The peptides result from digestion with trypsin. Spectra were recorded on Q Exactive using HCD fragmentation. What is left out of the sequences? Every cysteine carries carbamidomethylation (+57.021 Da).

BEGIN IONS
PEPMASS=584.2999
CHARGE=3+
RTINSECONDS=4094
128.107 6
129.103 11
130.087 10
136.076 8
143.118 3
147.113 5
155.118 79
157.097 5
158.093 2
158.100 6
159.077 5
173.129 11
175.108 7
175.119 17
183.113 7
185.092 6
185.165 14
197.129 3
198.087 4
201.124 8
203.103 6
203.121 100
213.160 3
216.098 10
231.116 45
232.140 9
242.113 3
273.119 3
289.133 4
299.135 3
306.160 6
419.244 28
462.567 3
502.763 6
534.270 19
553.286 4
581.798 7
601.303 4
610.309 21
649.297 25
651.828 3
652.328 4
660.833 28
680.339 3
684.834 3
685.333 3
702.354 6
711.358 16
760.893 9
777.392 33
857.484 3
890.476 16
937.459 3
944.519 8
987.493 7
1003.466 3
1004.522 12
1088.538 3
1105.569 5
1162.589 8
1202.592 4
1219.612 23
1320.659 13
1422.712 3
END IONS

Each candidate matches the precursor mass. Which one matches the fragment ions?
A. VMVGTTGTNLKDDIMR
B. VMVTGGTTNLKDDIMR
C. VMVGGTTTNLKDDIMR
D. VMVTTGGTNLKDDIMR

VMVTTGGTNLKDDIMR, listed as D. Matched ions (b and y): 16 for A, 16 for B, 14 for C and 20 for D.

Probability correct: 99%
Assignments: 158.093 = y1-NH3, 159.077 = int TG, 173.129 = int VT-CO, 175.108 = int TT-CO, 175.119 = y1, 183.113 = int VT-H2O, 185.092 = int TT-H2O, 198.087 = int TN-H2O, 201.124 = int VT, 203.103 = int TT, 203.121 = a2, 216.098 = int TN, 231.116 = b2, 273.119 = int GTN, 289.133 = y2-NH3, 306.160 = y2, 419.244 = y3, 502.763 = y8(2+), 534.270 = y4, 553.286 = y9(2+), 581.798 = y10(2+), 601.303 = y11-H2O(2+), 610.309 = y11(2+), 649.297 = y5, 651.828 = y12-H2O(2+), 652.328 = y12-H2O(2+) isotope, 660.833 = y12(2+), 702.354 = y13-H2O(2+), 711.358 = y13(2+), 760.893 = y14(2+), 777.392 = y6, 890.476 = y7, 987.493 = y8-NH3, 1004.522 = y8, 1088.538 = y9-NH3, 1105.569 = y9, 1162.589 = y10, 1202.592 = y11-NH3, 1219.612 = y11, 1320.659 = y12